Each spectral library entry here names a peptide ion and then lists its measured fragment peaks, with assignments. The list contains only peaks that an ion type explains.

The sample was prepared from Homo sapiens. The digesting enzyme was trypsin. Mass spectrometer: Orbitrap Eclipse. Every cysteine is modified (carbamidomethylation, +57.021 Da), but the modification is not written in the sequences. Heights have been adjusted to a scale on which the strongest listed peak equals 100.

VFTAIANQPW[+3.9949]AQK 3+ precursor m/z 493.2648
```text
    (157.134, 4) <internal AI-CO>
    (173.092, 8) <internal TA>
    (185.129, 4) <internal AI>
    (186.088, 7) <internal AN>
    (219.150, 37) <a2>
    (243.109, 4) <internal NQ>
    (247.145, 19) <b2>
    (258.145, 4) <y2-NH3>
    (275.172, 5) <y2>
    (286.177, 9) <internal TAI>
    (288.135, 5) <internal PW[+3.9949]>
    (317.172, 15) <y5²⁺>
    (330.182, 4) <b3-H2O>
    (346.209, 11) <y3>
    (348.193, 5) <b3>
    (401.219, 11) <b4-H2O>
    (419.230, 9) <b4>
    (487.231, 5) <internal QPW[+3.9949]A>
    (514.303, 9) <b5-H2O>
    (530.284, 5) <y9²⁺>
    (532.314, 11) <b5>
    (536.284, 7) <y4>
    (585.340, 7) <b6-H2O>
    (603.351, 6) <b6>
    (616.327, 7) <y11²⁺>
    (633.337, 100) <y5>
    (699.384, 4) <b7-H2O>
    (744.369, 9) <y6-NH3>
    (761.396, 5) <y6>
    (858.412, 5) <y7-NH3>
    (875.439, 13) <y7>
    (929.450, 9) <y8-NH3>
    (946.476, 22) <y8>
    (1059.560, 5) <y9>
```
Posterior probability: 90%